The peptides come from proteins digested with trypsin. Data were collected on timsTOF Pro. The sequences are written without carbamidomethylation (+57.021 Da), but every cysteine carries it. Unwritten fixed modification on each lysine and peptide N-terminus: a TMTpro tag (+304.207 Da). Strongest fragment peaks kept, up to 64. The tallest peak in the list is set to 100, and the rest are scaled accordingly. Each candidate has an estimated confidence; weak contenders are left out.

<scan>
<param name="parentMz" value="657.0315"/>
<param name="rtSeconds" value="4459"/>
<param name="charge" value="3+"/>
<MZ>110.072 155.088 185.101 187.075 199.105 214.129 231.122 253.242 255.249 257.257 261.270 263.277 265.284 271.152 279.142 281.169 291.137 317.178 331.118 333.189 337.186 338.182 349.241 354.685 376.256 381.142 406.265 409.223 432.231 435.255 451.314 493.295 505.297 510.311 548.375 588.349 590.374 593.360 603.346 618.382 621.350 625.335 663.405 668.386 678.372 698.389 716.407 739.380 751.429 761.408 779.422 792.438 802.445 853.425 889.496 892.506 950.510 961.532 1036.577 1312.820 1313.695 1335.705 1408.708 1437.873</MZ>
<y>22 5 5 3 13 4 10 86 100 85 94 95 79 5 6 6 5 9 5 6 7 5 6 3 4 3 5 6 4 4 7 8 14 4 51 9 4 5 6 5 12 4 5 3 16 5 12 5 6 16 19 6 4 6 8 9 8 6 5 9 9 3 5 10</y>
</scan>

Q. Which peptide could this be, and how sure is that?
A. TSQGTLSTPEDPK (confident)

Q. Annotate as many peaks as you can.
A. 451.31 is y1 | 548.38 is y2 | 663.41 is y3 | 792.44 is y4 | 889.50 is y5 | 406.27 is b1 | 493.30 is b2 | 621.35 is b3 | 678.37 is b4 | 779.42 is b5 | 892.51 is b6 | 603.35 is b3-H2O | 761.41 is b5-H2O | 961.53 is b7-H2O | 593.36 is a3 | 751.43 is a5

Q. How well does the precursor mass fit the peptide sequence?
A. Calculated m/z: 657.0293; error: +3.3 ppm.

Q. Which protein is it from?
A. MKI67 FHA domain-interacting nucleolar phosphoprotein (Nifk, G3H134), residues 197 to 209.